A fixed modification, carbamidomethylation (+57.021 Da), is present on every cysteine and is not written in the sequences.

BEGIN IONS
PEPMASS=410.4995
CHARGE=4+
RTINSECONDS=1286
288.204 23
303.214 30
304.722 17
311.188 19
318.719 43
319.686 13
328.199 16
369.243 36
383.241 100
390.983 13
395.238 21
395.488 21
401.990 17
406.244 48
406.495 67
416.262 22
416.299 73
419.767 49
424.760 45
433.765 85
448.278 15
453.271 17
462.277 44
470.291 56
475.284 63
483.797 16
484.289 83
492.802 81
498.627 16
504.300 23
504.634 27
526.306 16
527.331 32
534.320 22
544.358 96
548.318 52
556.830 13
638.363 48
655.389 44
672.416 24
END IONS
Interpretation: RIRPLETTQQIRK [0.99]
Calculated mass: 1637.9689 Da; Share of listed intensity explained: 58%; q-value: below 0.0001; Neutral mass: 1637.969 Da
Peak annotations: 303.214 [y2], 318.719 [b5(2+)], 328.199 [y5-17(2+)], 383.241 [b6(2+)], 406.244 [p-17(4+)], 406.495 [p-17(4+) iso1], 416.299 [y3], 424.760 [b7-18(2+)], 433.765 [b7(2+)], 475.284 [b8-18(2+)], 484.289 [b8(2+)], 527.331 [y4-17], 544.358 [y4], 548.318 [b9(2+)], 655.389 [y5-17], 672.416 [y5]

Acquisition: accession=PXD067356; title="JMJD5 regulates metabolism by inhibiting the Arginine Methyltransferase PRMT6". The study's record names Homo sapiens and Mus musculus. Recorded for this sample: genotype: JMJD5 catalytically dead mutant. Digestion of the proteins employed trypsin. Recorded with HCD fragmentation (instrument: Orbitrap Fusion Lumos).